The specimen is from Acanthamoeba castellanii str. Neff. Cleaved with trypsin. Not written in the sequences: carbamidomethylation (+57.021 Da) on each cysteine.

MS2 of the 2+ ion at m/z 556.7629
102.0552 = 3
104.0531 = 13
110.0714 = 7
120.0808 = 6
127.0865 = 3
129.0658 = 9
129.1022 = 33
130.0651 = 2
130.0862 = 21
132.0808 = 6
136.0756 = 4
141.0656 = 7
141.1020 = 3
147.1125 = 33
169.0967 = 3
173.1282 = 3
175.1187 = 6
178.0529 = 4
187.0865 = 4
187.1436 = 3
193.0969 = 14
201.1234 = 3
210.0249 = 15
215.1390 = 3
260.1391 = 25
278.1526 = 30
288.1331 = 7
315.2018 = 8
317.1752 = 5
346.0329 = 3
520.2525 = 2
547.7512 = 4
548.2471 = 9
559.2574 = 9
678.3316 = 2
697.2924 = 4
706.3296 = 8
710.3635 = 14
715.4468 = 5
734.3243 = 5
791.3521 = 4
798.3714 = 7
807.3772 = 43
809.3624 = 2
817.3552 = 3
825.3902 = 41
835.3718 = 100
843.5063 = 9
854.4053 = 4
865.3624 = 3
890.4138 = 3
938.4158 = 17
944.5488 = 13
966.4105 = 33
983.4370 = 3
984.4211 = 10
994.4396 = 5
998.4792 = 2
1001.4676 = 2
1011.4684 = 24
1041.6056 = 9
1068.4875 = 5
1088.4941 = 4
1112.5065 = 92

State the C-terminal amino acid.
K = lysine.

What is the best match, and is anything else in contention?
TWDRFEMK (99%)

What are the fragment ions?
{"835.3718": "b(6)", "807.3772": "y(6)-H2O", "825.3902": "y(6)", "147.1125": "y(1)", "966.4105": "b(7)", "129.1022": "y(1)-H2O", "278.1526": "y(2)", "260.1391": "a(2)", "1011.4684": "y(7)", "130.0862": "y(1)-NH3", "938.4158": "a(7)", "710.3635": "y(5)", "104.0531": "Imm-M", "559.2574": "b(4)", "548.2471": "p-NH3++", "706.3296": "b(5)", "288.1331": "b(2)", "120.0808": "Imm-F", "994.4396": "y(7)-NH3", "547.7512": "p-H2O++", "817.3552": "b(6)-H2O", "102.0552": "Imm-E", "678.3316": "a(5)"}
Probable second peptide in the scan: APTGANTVLLR, 2+, precursor 556.82. Ions: b(2) 169.0967, y(1) 175.1187, y(6) 715.4468, y(8) 843.5063, y(9) 944.5488, y(10) 1041.6056